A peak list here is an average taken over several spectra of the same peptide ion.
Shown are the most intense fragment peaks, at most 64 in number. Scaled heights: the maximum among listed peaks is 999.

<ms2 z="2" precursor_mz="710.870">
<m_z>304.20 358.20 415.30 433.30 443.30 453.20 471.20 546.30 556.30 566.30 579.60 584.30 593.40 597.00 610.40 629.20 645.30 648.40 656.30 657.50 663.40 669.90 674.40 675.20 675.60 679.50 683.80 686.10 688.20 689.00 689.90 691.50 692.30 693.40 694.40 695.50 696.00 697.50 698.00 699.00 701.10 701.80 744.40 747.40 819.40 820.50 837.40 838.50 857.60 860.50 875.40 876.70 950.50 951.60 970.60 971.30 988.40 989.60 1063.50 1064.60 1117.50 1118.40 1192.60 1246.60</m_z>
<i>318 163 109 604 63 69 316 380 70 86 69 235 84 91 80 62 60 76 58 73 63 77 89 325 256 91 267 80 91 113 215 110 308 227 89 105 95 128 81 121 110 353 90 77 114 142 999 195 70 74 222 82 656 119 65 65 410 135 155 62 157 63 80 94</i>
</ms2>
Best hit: IDELLQYIEER
ID confidence: secure
Modified residues: none
Bond coverage: 8 of 10
Protein's organism: Schizosaccharomyces pombe
Peak identities:
- y(2), 304.20
- b(3), 358.20
- y(3), 433.30
- a(4), 443.30
- b(4)-H2O, 453.20
- b(4), 471.20
- y(4), 546.30
- a(5), 556.30
- b(5)-H2O, 566.30
- b(5), 584.30
- y(9)++, 597.00
- y(10)-H2O++, 645.30
- y(5)-NH3, 692.30
- p-H2O++, 701.80
- y(6)-H2O, 819.40
- y(6), 837.40
- y(6) 13C, 838.50
- b(7), 875.40
- y(7), 950.50
- y(7) 13C, 951.60
- b(8)-H2O, 970.60
- b(8), 988.40
- b(8) 13C, 989.60
- y(8), 1063.50
- y(8) 13C, 1064.60
- b(9), 1117.50
- b(9) 13C, 1118.40
- y(9), 1192.60
- b(10), 1246.60

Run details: Sample source (organism): Schizosaccharomyces pombe. The experiment used CID for fragmentation. Low-resolution MS/MS; allow 0.5 m/z on fragment masses.